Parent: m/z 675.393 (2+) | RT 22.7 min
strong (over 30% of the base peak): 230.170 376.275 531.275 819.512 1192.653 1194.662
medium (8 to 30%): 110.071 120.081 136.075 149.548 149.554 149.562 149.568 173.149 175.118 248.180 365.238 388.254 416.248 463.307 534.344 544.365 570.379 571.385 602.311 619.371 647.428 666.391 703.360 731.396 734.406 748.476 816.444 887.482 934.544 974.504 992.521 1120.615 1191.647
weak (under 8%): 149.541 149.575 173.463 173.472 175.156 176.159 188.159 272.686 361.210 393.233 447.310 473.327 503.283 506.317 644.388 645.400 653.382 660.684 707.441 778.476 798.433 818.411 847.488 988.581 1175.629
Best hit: (+229.16)-WDATLASK(+229.16)
Match probability: 0.99
Molecular formula: C56[13C]8H102N12[15N]2O17; Matched intensity: 47%; Bond coverage: 7 of 7; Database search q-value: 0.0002; Source protein: glucan endo-1,3-beta-D-glucosidase (CTHT_0003990, G0RZS2); Neutral mass: 1348.771 Da
Ions assigned: {"376.275": "y1 +K(+229.16)", "463.307": "y2 +S", "534.344": "y3 +A", "647.428": "y4 +L", "748.476": "y5 +T", "819.512": "y6 +A", "934.544": "y7 +D", "416.248": "b1 +(+229.16)-W", "531.275": "b2 +D", "602.311": "b3 +A", "703.360": "b4 +T", "816.444": "b5 +L", "887.482": "b6 +A", "974.504": "b7 +S", "798.433": "b5-H2O", "388.254": "a1", "503.283": "a2", "666.391": "precursor-H2O^2", "230.170": "whole tag"}

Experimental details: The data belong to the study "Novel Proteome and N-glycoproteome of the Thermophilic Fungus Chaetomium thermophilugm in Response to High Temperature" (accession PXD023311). Sample source (organism): Thermochaetoides thermophila. Conditions of this sample: strain: CGMCC 3.17990; material: mycelium; medium: CCM medium; time: 3 days growth; temperature: 30, 50 and 55 °C mixed in one TMT set; fraction: 10. The proteins underwent trypsin digestion. Fragmentation was carried out by HCD, with Q Exactive Plus as the instrument.